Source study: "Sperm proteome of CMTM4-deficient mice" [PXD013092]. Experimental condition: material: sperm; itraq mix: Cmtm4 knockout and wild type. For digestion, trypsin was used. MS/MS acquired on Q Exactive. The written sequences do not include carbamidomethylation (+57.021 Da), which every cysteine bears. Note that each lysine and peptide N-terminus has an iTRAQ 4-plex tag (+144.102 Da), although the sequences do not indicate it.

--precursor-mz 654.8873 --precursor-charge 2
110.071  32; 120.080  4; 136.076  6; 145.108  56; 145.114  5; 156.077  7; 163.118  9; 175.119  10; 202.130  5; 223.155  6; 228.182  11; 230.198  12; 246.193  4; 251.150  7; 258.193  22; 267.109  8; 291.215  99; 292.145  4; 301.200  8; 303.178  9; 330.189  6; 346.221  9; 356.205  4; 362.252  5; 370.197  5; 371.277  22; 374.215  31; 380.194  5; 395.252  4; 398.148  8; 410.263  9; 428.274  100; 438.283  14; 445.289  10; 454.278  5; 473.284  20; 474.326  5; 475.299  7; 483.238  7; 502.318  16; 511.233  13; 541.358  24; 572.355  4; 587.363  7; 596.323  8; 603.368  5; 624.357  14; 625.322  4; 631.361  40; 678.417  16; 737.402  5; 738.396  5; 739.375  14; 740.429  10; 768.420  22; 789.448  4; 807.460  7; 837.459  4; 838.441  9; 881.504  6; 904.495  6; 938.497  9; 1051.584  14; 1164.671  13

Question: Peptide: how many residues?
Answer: A total of 8 residues.

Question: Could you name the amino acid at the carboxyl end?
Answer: K = lysine.

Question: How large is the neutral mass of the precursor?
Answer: 1307.760 Da, found by subtracting 1.00728 from the m/z and multiplying the difference by 2.

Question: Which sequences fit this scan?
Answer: ILMEHIHK (prob. 0.99)

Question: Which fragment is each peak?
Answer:
  110.071 immonium H
  145.108 whole tag
  223.155 int(HI-CO)
  230.198 a1
  251.150 int(HI)
  258.193 b1
  267.109 int(EH)
  291.215 y1
  371.277 b2
  380.194 int(EHI)
  398.148 int(MEH)
  410.263 y2-H2O
  428.274 y2
  474.326 a3
  502.318 b3
  511.233 int(LMEH)
  541.358 y3
  603.368 a4
  631.361 b4
  678.417 y4
  740.429 a5
  768.420 b5
  789.448 y5-H2O
  807.460 y5
  881.504 b6
  938.497 y6
  1051.584 y7